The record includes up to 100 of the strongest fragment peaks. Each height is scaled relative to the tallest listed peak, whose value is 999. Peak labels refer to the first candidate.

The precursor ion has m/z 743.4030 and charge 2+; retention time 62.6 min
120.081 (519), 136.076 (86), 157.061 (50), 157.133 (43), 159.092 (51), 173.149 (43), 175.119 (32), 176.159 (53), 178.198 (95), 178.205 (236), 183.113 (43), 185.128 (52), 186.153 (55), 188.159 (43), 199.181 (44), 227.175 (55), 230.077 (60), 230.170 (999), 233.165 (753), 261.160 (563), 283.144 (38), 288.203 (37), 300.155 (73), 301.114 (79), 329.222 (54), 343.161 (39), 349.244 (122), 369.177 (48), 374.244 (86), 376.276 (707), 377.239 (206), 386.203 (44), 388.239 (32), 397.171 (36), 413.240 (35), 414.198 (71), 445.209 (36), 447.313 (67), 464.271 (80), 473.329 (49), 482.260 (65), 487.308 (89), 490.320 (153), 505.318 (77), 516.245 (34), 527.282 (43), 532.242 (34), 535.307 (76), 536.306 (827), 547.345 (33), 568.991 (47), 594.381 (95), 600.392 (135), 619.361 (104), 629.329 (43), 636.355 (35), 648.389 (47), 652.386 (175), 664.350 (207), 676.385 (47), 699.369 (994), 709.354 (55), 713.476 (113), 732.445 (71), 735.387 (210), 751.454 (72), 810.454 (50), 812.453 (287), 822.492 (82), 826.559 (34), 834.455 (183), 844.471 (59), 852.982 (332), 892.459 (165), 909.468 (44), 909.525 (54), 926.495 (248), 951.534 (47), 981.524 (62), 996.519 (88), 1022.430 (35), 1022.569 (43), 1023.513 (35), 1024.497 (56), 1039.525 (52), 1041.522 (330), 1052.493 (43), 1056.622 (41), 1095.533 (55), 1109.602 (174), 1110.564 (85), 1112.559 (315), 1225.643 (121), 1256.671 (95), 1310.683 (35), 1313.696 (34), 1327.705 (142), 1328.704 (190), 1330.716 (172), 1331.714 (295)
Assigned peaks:
- 120.081: imm(F)
- 136.076: imm(Y)
- 157.133: LA-28 internal
- 185.128: LA internal
- 199.181: LL-28 internal
- 227.175: LL internal
- 230.077: DN internal
- 230.170: whole tag
- 233.165: a2
- 261.160: b2
- 300.155: LAD internal
- 301.114: ADN internal
- 343.161: DNL internal
- 374.244: b3
- 376.276: y1
- 413.240: LLAD internal
- 414.198: LADN internal
- 536.306: y2
- 699.369: y3
- 812.453: y4
- 909.468: y5-17
- 926.495: y5
- 1023.513: y6-18
- 1024.497: y6-17
- 1041.522: y6
- 1095.533: y7-17
- 1112.559: y7
- 1225.643: y8
Likeliest peptide: FLLADNLYC[+57.0215]K[+229.1629] (0.99)
PTMs: carbamidomethylation on C9 and a TMT 6/10/11-plex tag on K10; Formula: C66[13C]4H109N14[15N]O18S; Calculated mass: 1484.7900 Da; Mass error: +1.0 ppm; Protein: Prefoldin subunit 3 (Vbp1, P61759); Stretches of unproven order: F1-L2

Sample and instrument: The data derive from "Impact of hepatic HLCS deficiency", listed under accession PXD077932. The sample was prepared from Mus musculus. Sample conditions: run type: fraction series; material: liver; genotype: Hlcs floxed; time: 24 h fasted; tmt mix: eGFP-injected control and iCre-injected Hlcs liver knockout; fraction: 8. The protease used was trypsin. The peptide ions were fragmented by HCD; the mass spectrometer was Orbitrap Fusion Lumos.